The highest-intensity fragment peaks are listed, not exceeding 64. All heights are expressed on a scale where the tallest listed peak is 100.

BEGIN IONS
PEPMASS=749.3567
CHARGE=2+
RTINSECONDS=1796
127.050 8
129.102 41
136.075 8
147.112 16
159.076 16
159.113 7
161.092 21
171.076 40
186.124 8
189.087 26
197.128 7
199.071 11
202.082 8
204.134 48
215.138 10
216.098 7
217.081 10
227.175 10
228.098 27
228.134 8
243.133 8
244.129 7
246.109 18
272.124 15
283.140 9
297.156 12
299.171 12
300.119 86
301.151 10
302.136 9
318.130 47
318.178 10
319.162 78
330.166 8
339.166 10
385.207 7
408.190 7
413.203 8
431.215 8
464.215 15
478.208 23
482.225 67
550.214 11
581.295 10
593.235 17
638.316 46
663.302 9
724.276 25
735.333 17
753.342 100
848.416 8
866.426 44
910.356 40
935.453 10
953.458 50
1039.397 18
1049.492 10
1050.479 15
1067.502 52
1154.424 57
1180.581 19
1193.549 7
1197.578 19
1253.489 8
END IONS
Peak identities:
- y1+ +K, 147.11
- y2+ +G, 204.13
- y3+ +N[+0.9840], 319.16
- y4+ +Y, 482.23
- y5+ +V, 581.30
- y6+ +G, 638.32
- y7+ +D, 753.34
- y8+ +L, 866.43
- y9+ +S, 953.46
- y10+ +N, 1067.50
- y11+ +L, 1180.58
- b2+ +TS, 189.09
- b3+ +E, 318.13
- b4+ +L, 431.22
- y1-H2O+, 129.10
- y2-H2O+, 186.12
- y3-H2O+, 301.15
- y3-NH3+, 302.14
- y4-H2O+, 464.22
- y7-H2O+, 735.33
- y8-H2O+, 848.42
- y9-H2O+, 935.45
- y10-H2O+, 1049.49
- y10-NH3+, 1050.48
- b2-H2O+, 171.08
- b3-H2O+, 300.12
- b4-H2O+, 413.20
- a2+, 161.09
- SE-H2O internal, 199.07
- NS internal, 202.08
- EL-CO internal, 215.14
- SE internal, 217.08
- LN internal, 228.13
- EL internal, 243.13
- DGV internal, 272.12
- SEL internal, 330.17
- LDGV internal, 385.21
- Y immonium, 136.08
Proposed sequence: TSELNSLDGVYN[+0.9840]GK
Match probability: 99%
Mods: deamidation on N12 | Molecular formula: C63H100N16O26 | Calculated mass: 1496.6995 Da | Precursor error: -0.4 ppm | Explained intensity: 71% | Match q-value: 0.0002 | Protein match: Hypothetical lipoprotein (Fjoh_1394, A5FK45) | Observed mass: 1496.699 Da | Residues the ladder does not order: T1-S2

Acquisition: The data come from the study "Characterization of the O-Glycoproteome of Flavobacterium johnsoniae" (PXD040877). Organism of origin: Flavobacterium johnsoniae UW101. Recorded for this sample: strain: UW101; extract: SDS-PAGE gel bands, trypsin digest. Protein digestion was performed with trypsin. The instrument was Orbitrap Fusion Lumos.